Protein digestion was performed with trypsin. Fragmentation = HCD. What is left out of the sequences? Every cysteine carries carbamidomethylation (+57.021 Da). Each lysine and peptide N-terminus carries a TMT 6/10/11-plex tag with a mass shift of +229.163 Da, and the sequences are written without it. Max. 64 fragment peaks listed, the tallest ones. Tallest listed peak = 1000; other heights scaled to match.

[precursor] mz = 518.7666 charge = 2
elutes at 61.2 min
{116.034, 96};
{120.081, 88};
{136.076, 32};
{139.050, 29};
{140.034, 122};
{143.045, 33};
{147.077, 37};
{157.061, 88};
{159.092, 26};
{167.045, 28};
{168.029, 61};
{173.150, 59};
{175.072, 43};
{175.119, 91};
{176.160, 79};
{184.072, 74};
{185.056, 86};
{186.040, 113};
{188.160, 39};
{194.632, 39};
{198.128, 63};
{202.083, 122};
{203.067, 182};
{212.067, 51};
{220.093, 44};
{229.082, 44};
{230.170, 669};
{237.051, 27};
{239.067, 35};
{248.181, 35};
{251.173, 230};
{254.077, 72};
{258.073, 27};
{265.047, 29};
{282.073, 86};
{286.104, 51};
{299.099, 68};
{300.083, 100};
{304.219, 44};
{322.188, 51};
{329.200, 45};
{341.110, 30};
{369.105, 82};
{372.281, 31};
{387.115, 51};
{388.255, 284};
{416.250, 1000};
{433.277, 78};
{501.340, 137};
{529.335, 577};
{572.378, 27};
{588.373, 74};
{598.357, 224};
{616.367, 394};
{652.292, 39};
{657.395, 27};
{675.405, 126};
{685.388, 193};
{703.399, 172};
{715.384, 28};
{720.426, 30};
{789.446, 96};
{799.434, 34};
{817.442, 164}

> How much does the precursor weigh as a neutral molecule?
Applying (m/z − 1.00728) × 2 yields 1035.519 Da.

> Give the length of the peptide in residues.
Its length is 7 residues.

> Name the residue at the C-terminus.
Serine (S).

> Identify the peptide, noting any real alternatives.
WISSNNS (high, 95%)

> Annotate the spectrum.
{"220.093": "y2", "416.250": "b1", "529.335": "b2", "616.367": "b3", "703.399": "b4", "817.442": "b5", "202.083": "y2-18", "203.067": "y2-17", "598.357": "b3-18", "685.388": "b4-18", "799.434": "b5-18", "388.255": "a1", "501.340": "a2", "588.373": "a3", "675.405": "a4", "789.446": "a5", "147.077": "internal-SS-28", "157.061": "internal-SS-18", "175.072": "internal-SS", "159.092": "immonium W", "230.170": "intact tag"}